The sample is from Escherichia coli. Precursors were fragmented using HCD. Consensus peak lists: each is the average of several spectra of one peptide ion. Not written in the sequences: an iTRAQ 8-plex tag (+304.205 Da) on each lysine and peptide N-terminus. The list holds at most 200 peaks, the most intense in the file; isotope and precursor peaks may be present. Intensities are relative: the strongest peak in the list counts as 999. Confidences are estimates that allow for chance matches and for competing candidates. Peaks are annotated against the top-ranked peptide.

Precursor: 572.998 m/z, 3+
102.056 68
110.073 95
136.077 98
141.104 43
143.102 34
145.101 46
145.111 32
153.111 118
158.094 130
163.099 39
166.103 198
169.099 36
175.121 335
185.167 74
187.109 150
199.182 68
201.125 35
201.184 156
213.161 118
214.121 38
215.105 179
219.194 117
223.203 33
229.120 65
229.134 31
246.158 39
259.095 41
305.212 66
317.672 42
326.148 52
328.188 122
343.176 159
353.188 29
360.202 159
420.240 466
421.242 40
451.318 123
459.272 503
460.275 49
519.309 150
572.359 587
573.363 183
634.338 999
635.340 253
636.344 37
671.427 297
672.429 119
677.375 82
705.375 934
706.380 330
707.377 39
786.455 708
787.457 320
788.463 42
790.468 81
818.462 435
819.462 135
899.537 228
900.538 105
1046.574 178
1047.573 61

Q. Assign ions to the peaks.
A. 158.094 y1-NH3 | 175.121 y1 | 185.167 int(VL-CO) | 187.109 int(VD-CO) | 201.125 int(ID-CO) | 213.161 int(VL) | 214.121 int(VN) | 215.105 int(VD) | 229.120 int(ID) | 229.134 y2-NH3 | 246.158 y2 | 305.212 tag ion | 328.188 int(IDV) | 343.176 y3-NH3 | 360.202 y3 | 420.240 b1 | 421.242 b1 isotope | 459.272 y4 | 460.275 y4 isotope | 519.309 b2 | 634.338 b3 | 635.340 b3 isotope | 636.344 b3 2nd isotope | 671.427 y6 | 672.429 y6 isotope | 677.375 a4 | 705.375 b4 | 706.380 b4 isotope | 707.377 b4 2nd isotope | 786.455 y7 | 787.457 y7 isotope | 788.463 y7 2nd isotope | 790.468 a5 | 818.462 b5 | 819.462 b5 isotope | 899.537 y8 | 900.538 y8 isotope | 1046.574 b7 | 1047.573 b7 isotope

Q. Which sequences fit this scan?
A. DVDALIDVLVNAR
Confidence in the match: 0.99